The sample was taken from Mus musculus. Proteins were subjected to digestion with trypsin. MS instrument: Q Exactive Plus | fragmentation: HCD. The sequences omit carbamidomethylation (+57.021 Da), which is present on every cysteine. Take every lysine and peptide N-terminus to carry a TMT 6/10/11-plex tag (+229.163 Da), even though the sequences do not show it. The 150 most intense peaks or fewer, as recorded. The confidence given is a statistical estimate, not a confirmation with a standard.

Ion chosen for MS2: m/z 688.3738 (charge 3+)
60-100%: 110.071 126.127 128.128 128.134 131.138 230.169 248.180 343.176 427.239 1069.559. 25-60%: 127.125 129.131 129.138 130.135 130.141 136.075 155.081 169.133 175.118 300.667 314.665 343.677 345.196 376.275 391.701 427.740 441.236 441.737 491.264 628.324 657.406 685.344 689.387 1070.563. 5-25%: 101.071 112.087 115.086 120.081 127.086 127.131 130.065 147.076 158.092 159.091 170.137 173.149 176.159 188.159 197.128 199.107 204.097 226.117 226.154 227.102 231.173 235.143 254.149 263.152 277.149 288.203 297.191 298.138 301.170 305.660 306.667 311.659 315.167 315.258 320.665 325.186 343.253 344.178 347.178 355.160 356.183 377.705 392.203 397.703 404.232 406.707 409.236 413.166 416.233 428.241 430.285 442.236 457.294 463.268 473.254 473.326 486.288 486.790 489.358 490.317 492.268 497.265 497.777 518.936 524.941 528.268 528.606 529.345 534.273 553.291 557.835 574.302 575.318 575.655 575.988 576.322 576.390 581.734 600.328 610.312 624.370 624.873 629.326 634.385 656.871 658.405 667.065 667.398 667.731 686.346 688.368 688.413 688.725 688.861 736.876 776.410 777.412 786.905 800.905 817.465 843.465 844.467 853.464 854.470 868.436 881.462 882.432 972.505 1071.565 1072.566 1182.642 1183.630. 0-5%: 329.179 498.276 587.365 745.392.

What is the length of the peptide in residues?
17 residues in total.

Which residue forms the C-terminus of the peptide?
R (arginine).

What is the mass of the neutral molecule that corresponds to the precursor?
2062.100 Da, where the mass equals 3 times (m/z − 1.00728).

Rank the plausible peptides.
SSSHGPVLPEADQQILR
Estimated confidence: secure, 99%

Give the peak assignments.
y1 175.118, y2 288.203, y4 529.345, y5 657.406, y7 843.465, y8 972.505, y9 1069.559, y10 1182.642, b2 404.232, b3 491.264, b4 628.324, b4(2+) 314.665, b5 685.344, b5(2+) 343.176, b6(2+) 391.701, b7 881.462, b7(2+) 441.236, b8(2+) 497.777, y1-NH3 158.092, b3-H2O 473.254, b4-H2O 610.312, b4-H2O(2+) 305.660, a3 463.268, a4 600.328, a7 853.464, parent(3+) 688.368, int. GPV 254.149, int. PEA 298.138, int. PEAD 413.166, imm(Q) 101.071, imm(H) 110.071, imm(R-NH3) 112.087, whole tag 230.169, tag reporter 126.127, tag reporter 127.125, tag reporter 127.131, tag reporter 128.128, tag reporter 128.134, tag reporter 129.131, tag reporter 129.138, tag reporter 130.135, tag reporter 130.141, tag reporter 131.138, whole tag iso1 231.173, b4(2+) iso1 315.167, b5(2+) iso1 343.677, b5(2+) iso2 344.178, b6(2+) iso1 392.203, b7(2+) iso1 441.737, b7(2+) iso2 442.236, b3 iso1 492.268, b8(2+) iso1 498.276, b4 iso1 629.326, y5 iso1 658.405, b5 iso1 686.346, y7 iso1 844.467, a7 iso1 854.470, y9 iso1 1070.563, y9 iso2 1071.565, y9 iso3 1072.566

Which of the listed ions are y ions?
y1, y2, y4, y5, y7, y8, y9 and y10.

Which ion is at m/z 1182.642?
The signal at m/z 1182.642 corresponds to y10, namely the last 10 residues (LPEADQQILR), charge 1+.